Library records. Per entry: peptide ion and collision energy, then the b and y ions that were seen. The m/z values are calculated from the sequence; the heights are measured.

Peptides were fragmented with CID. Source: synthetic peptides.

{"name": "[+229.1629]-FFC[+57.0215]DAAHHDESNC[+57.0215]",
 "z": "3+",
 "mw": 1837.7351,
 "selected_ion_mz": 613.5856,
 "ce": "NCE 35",
 "mz": [179.048, 293.091, 380.123, 381.130, 449.659, 509.166, 520.696, 524.307, 539.753, 578.210, 658.225, 665.795, 684.338, 730.317, 731.759, 761.252, 773.833, 799.365, 830.854, 870.402, 898.311, 941.439, 969.348, 1078.498],
 "ab": [30, 30, 40, 10, 10, 20, 40, 20, 60, 60, 20, 70, 30, 250, 80, 40, 140, 90, 1000, 10, 10, 20, 10, 10],
 "label": ["y1", "y2", "y3", "y6^2+", "y7^2+", "y4", "y9^2+", "b2", "b7^2+", "y10^2+", "y11^2+", "b9^2+", "b3", "b10^2+", "y12^2+", "y6", "b11^2+", "b4", "b12^2+", "b5", "y7", "b6", "y8", "b7"]}

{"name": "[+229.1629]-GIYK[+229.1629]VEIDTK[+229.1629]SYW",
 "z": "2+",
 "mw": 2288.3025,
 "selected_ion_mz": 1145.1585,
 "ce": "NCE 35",
 "mz": [400.276, 563.339, 574.858, 685.364, 688.913, 812.450, 863.993, 913.498, 918.066, 920.597, 945.524, 961.582, 1002.066, 1019.665, 1028.525, 1043.114, 1148.708, 1261.792, 1270.652, 1369.720, 1376.819, 1477.867, 1726.978, 1890.041],
 "ab": [40, 50, 20, 20, 120, 80, 80, 1000, 330, 350, 110, 360, 30, 280, 490, 650, 120, 160, 170, 180, 1000, 40, 70, 40],
 "label": ["b2", "b3", "b6^2+", "y9^2+", "b8^2+", "y4", "y10^2+", "y5", "b10^2+", "b4", "y11^2+", "b11^2+", "y12^2+", "b5", "y6", "b12^2+", "b6", "b7", "y8", "y9", "b8", "b9", "y10", "y11"]}

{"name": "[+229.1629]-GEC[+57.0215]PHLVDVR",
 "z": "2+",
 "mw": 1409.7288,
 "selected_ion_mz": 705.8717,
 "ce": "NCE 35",
 "mz": [274.187, 287.192, 389.214, 405.692, 416.234, 462.234, 488.283, 511.768, 569.282, 576.265, 601.367, 618.816, 673.318, 810.377, 835.478, 923.461, 995.509, 1022.529, 1137.556, 1236.624],
 "ab": [610, 10, 30, 70, 70, 60, 10, 50, 170, 100, 20, 50, 40, 50, 80, 60, 70, 50, 1000, 40],
 "label": ["y2", "b1", "y3", "b5^2+", "b2", "b6^2+", "y4", "b7^2+", "b8^2+", "b3", "y5", "b9^2+", "b4", "b5", "y7", "b6", "y8", "b7", "b8", "b9"]}

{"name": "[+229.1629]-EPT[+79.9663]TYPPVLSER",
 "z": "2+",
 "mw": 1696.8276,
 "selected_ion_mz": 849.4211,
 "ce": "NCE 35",
 "mz": [359.213, 391.194, 456.266, 504.278, 531.285, 603.346, 621.792, 637.280, 670.318, 700.399, 738.327, 797.452, 901.391, 960.515, 1061.563, 1194.565, 1242.577, 1307.649, 1339.629, 1523.723],
 "ab": [450, 30, 30, 70, 10, 40, 60, 40, 30, 60, 20, 1000, 310, 160, 710, 40, 220, 40, 240, 30],
 "label": ["b1", "y3", "b2", "y4", "y9^2+", "y5", "y10^2+", "b3", "y11^2+", "y6", "b4", "y7", "b5", "y8", "y9", "b8", "y10", "b9", "y11", "b11"]}

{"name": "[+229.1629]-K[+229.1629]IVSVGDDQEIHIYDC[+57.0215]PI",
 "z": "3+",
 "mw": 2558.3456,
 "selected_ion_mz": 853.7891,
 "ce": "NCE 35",
 "mz": [294.218, 350.760, 389.185, 400.294, 443.810, 493.344, 504.212, 521.855, 579.368, 580.276, 587.428, 636.882, 644.306, 667.276, 700.512, 701.819, 759.332, 765.432, 780.360, 787.843, 799.581, 821.974, 837.377, 886.613, 890.504, 917.419, 947.046, 985.681, 986.970, 1028.578, 1030.503, 1042.703, 1086.091, 1157.729, 1159.545, 1166.106, 1272.756, 1287.604, 1402.631, 1529.858, 1642.942],
 "ab": [11, 21, 74, 84, 63, 63, 21, 42, 284, 42, 42, 347, 32, 53, 95, 116, 63, 653, 316, 63, 53, 1000, 63, 32, 632, 95, 474, 32, 21, 210, 42, 21, 536, 63, 11, 326, 53, 21, 32, 11, 21],
 "label": ["b1^2+", "b2^2+", "y3", "b3^2+", "b4^2+", "b5^2+", "y4", "b6^2+", "b7^2+", "y9^2+", "b1", "b8^2+", "y10^2+", "y5", "b2", "y11^2+", "y12^2+", "b10^2+", "y6", "y13^2+", "b3", "b11^2+", "y14^2+", "b4", "b12^2+", "y7", "b13^2+", "b5", "y17^2+", "b14^2+", "y8", "b6", "b15^2+", "b7", "y9", "b16^2+", "b8", "y10", "y11", "b10", "b11"]}

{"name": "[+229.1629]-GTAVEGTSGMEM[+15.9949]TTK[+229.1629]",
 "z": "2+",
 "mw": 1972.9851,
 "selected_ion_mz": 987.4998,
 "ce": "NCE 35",
 "mz": [287.192, 376.276, 388.239, 459.276, 477.323, 521.759, 558.345, 565.275, 578.371, 615.799, 644.310, 687.387, 725.406, 744.409, 758.365, 844.408, 845.457, 854.449, 932.489, 989.510, 1042.511, 1120.551, 1129.543, 1230.591, 1249.593, 1287.612, 1396.629, 1416.655, 1497.676, 1515.723, 1586.760, 1598.724, 1687.808],
 "ab": [30, 230, 120, 420, 220, 20, 510, 10, 230, 10, 10, 1000, 180, 190, 70, 30, 350, 140, 210, 20, 190, 180, 200, 130, 400, 590, 100, 250, 60, 80, 60, 110, 20],
 "label": ["b1", "y1", "b2", "b3", "y2", "y7^2+", "b4", "y8^2+", "y3", "y9^2+", "y10^2+", "b5", "y4", "b6", "y12^2+", "y14^2+", "b7", "y5", "b8", "b9", "y7", "b10", "y8", "y9", "b11", "y10", "b12", "y11", "b13", "y12", "y13", "b14", "y14"]}

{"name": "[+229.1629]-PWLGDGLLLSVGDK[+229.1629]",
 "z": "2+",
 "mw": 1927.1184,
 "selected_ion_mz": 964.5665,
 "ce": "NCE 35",
 "mz": [376.276, 491.303, 513.302, 548.324, 626.386, 647.393, 683.408, 734.425, 798.435, 847.509, 855.456, 968.540, 1073.677, 1081.624, 1130.698, 1194.708, 1245.725, 1281.740, 1302.747, 1380.809, 1415.831, 1437.830, 1552.857, 1601.910],
 "ab": [330, 30, 140, 170, 180, 90, 60, 260, 1000, 160, 110, 70, 30, 210, 760, 190, 50, 70, 250, 20, 80, 20, 240, 20],
 "label": ["y1", "y2", "b2", "y3", "b3", "y4", "b4", "y5", "b5", "y6", "b6", "b7", "y8", "b8", "y9", "b9", "y10", "b10", "y11", "b11", "y12", "b12", "b13", "y13"]}

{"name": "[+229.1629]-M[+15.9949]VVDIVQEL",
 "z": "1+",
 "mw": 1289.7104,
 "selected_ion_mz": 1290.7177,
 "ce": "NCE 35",
 "mz": [377.206, 476.274, 575.342, 690.369, 716.383, 803.453, 902.522, 914.519, 1030.580, 1159.623],
 "ab": [20, 50, 120, 490, 20, 590, 700, 30, 460, 1000],
 "label": ["b1", "b2", "b3", "b4", "y6", "b5", "b6", "y8", "b7", "b8"]}

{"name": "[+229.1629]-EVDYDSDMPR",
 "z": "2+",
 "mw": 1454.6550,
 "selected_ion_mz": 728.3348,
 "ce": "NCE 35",
 "mz": [272.172, 359.213, 360.653, 403.212, 458.281, 518.239, 573.308, 605.271, 720.298, 736.371, 851.398, 883.361, 938.430, 998.388, 1053.457, 1097.457, 1184.498, 1281.551],
 "ab": [60, 120, 20, 930, 70, 10, 780, 820, 80, 30, 780, 510, 20, 70, 1000, 90, 130, 30],
 "label": ["y2", "b1", "y6^2+", "y3", "b2", "y4", "b3", "y5", "y6", "b4", "b5", "y7", "b6", "y8", "b7", "y9", "b8", "b9"]}

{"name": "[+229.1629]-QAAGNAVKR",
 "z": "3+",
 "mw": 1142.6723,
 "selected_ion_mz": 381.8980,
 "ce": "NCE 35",
 "mz": [175.119, 201.645, 237.163, 294.185, 303.214, 322.696, 358.229, 393.733, 402.282, 429.266, 473.319, 485.288, 500.303, 557.324, 587.362, 644.384, 671.367, 742.405],
 "ab": [750, 375, 344, 312, 500, 593, 656, 62, 969, 1000, 875, 531, 656, 375, 125, 250, 219, 125],
 "label": ["y1", "y3^2+", "y4^2+", "y5^2+", "y2", "y6^2+", "b1", "y8^2+", "y3", "b2", "y4", "b8^2+", "b3", "b4", "y5", "y6", "b5", "b6"]}

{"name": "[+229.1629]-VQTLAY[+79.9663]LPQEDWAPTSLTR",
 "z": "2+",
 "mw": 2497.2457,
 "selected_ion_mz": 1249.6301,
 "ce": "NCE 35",
 "mz": [389.251, 457.297, 476.283, 558.345, 577.330, 588.288, 671.429, 674.383, 742.466, 745.420, 757.386, 878.901, 914.419, 931.500, 985.496, 1021.485, 1046.526, 1085.514, 1098.580, 1175.569, 1195.633, 1303.628, 1323.691, 1400.680, 1452.734, 1513.765, 1567.761, 1753.840, 1756.794, 1824.877, 1827.831, 1940.915],
 "ab": [10, 100, 40, 130, 30, 30, 200, 430, 250, 190, 30, 30, 50, 1000, 460, 70, 220, 30, 740, 200, 160, 70, 80, 850, 130, 310, 450, 90, 160, 300, 150, 80],
 "label": ["y3", "b2", "y4", "b3", "y5", "y10^2+", "b4", "y6", "b5", "y7", "y13^2+", "y14^2+", "y15^2+", "y8", "b6", "y17^2+", "y9", "y18^2+", "b7", "y10", "b8", "y11", "b9", "y12", "b10", "y13", "b11", "b12", "y14", "b13", "y15", "y16"]}

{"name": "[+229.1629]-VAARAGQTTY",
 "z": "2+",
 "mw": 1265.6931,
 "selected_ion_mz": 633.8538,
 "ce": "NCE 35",
 "mz": [182.081, 283.129, 329.239, 378.240, 384.177, 400.276, 434.220, 442.269, 469.738, 471.313, 492.793, 512.235, 543.317, 569.257, 627.414, 698.451, 755.473, 796.395, 867.432, 883.531, 938.469, 984.579, 1085.626],
 "ab": [19, 111, 315, 74, 37, 167, 93, 130, 37, 167, 315, 130, 1000, 93, 56, 19, 74, 56, 259, 111, 852, 56, 37],
 "label": ["y1", "y2", "b1", "b6^2+", "y3", "b2", "y8^2+", "b7^2+", "y9^2+", "b3", "b8^2+", "y4", "b9^2+", "y5", "b4", "b5", "b6", "y7", "y8", "b7", "y9", "b8", "b9"]}

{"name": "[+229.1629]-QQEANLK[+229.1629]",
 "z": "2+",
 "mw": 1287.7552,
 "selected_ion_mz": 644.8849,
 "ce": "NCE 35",
 "mz": [358.229, 376.276, 402.245, 466.274, 486.287, 489.360, 603.403, 615.330, 674.440, 686.367, 800.410, 803.482, 913.494, 931.541],
 "ab": [590, 885, 115, 49, 459, 443, 836, 1000, 869, 295, 377, 771, 688, 787],
 "label": ["b1", "y1", "y5^2+", "y6^2+", "b2", "y2", "y3", "b3", "y4", "b4", "b5", "y5", "b6", "y6"]}